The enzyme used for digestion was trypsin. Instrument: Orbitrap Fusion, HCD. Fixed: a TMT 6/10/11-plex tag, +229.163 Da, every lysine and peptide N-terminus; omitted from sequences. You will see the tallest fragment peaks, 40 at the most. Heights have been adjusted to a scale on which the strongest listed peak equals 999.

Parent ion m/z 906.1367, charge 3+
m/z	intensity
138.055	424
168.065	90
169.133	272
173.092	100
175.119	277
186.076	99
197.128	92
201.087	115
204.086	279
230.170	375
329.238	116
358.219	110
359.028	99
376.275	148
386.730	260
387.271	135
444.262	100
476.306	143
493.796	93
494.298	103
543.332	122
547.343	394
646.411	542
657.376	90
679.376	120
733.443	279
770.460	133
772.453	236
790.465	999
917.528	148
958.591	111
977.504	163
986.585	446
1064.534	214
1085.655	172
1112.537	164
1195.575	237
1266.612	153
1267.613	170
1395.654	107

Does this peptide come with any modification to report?
Modified: yes (oxidation on M14).

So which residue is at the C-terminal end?
That is arginine (R).

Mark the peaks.
169.133 internal PV-CO, 173.092 internal TA, 175.119 y1, 197.128 internal PV, 201.087 internal AE, 230.170 cleaved tag, 329.238 b1, 387.271 y3, 476.306 b2, 547.343 b3, 646.411 b4, 679.376 y5, 733.443 b5, 772.453 b6-H2O, 790.465 b6, 958.591 a8, 986.585 b8, 1085.655 b9, 1112.537 y10, 1195.575 y11-CH4SO, 1266.612 y12-CH4SO, 1267.613 y12-CH4SO M+1, 1395.654 y13-CH4SO

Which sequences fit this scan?
VFAVSGPVVTAEAM[Oxidation]SGSAMYELVR 0.98

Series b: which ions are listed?
b1, b2, b3, b4, b5, b6, b8 and b9.

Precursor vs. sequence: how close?
The calculated m/z comes out at 906.1344, for an error of +2.5 ppm.

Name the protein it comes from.
V-type proton ATPase catalytic subunit A isoform 2 (Vha68-2, Q27331), residues 19 to 42.